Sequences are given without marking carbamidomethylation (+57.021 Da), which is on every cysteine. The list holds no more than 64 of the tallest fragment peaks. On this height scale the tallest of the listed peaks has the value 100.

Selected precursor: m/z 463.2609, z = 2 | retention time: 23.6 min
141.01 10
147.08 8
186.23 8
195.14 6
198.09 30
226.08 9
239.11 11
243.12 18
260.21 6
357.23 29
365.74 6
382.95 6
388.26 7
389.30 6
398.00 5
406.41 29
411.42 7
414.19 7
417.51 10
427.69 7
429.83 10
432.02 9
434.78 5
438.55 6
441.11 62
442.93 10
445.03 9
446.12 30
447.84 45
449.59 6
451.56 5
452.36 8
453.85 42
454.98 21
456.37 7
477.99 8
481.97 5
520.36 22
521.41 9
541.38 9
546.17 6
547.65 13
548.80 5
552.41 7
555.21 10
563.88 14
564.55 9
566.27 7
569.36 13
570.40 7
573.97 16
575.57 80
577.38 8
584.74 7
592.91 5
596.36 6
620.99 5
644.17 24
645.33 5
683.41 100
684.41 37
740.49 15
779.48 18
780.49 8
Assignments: none made
Putative IDs: no peptide assigned
Precursor neutral mass: 924.507 Da

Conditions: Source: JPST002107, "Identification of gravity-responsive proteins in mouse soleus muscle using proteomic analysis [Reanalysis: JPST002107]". Sample source (organism): Mus musculus. Proteins were digested with trypsin. MS2 spectra: CID, acquired on LTQ Orbitrap Elite. Fragment m/z values are accurate only to about 0.5.